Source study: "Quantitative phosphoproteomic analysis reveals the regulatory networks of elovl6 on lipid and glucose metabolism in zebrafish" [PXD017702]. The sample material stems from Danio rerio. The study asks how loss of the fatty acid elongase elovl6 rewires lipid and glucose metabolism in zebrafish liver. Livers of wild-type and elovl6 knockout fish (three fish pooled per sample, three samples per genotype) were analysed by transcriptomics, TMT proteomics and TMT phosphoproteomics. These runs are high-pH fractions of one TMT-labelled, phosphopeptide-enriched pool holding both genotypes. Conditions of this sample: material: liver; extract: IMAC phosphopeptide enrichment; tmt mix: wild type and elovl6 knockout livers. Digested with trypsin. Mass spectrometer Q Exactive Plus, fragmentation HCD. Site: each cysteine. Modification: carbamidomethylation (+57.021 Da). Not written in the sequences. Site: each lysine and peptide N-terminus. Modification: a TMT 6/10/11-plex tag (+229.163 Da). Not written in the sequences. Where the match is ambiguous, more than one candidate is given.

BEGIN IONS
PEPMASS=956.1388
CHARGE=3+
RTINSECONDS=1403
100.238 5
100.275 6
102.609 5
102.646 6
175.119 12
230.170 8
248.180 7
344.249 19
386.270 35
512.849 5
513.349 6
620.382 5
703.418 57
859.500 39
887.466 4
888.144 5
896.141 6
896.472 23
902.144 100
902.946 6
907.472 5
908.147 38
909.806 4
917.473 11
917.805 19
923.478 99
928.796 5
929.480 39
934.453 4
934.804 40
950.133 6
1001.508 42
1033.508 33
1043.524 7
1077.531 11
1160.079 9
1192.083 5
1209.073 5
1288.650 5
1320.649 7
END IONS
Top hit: RPHT[+79.9663]PTPGIYM[+15.9949]GRPTYGGGPSVSR 85%
Molecular formula: C119[13C]4H194N36[15N]O38PS; Calculated mass: 2865.3948 Da; Bonds covered: 6 of 23; From protein: Transformer-2 protein homolog alpha (tra2b, A0A8M2BEY8); Position in protein: 98-121; Protein's organism: Danio rerio; Observed mass: 2865.395 Da; Residues whose order the peaks leave open: P2-H3, P5-T6, P7-R13, P14-S23
Labelled peaks:
ion	m/z
y1	175.119
whole tag	230.170
b1	386.270
b3	620.382
b4-H3PO4	703.418
parent-H3PO4+++	923.478
y18++	934.453
parent-CH4SO+++	934.804
parent-H2O+++	950.133
y20-CH4SO++	1001.508
y20++	1033.508
y11	1077.531
y23-H3PO4++	1192.083